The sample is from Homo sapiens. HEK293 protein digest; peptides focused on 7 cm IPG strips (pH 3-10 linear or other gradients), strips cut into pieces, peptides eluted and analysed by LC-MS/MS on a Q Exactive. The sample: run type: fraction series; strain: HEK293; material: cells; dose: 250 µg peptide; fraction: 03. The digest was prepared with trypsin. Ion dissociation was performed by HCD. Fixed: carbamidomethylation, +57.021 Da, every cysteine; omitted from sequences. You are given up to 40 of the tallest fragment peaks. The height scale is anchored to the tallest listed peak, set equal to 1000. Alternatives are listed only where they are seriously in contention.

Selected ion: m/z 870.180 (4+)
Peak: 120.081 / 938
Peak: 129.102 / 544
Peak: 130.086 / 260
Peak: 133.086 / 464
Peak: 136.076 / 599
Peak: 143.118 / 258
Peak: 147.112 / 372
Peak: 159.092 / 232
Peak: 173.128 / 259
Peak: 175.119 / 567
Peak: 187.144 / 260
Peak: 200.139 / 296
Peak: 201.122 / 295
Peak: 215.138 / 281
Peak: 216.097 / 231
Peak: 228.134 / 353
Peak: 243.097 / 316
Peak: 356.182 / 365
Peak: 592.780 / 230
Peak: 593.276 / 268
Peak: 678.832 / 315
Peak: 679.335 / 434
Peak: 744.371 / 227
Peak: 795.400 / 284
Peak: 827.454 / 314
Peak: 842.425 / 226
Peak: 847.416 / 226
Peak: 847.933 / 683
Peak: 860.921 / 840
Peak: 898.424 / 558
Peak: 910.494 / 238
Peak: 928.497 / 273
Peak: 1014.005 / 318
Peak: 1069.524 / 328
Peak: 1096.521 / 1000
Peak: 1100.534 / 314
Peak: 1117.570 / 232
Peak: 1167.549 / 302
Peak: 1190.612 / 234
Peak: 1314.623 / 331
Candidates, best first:
1) KLQAETGVTISQVDEETFSVFAPTPSAMHEAR with an M+1 precursor	possible
Identified fragments: Imm-F (120.081), y1 (175.119), b7-17^2 (356.182), b8 (827.454), y8 (898.424), b9-18 (910.494), b9 (928.497), y10 (1096.521), y11 (1167.549), y12 (1314.623)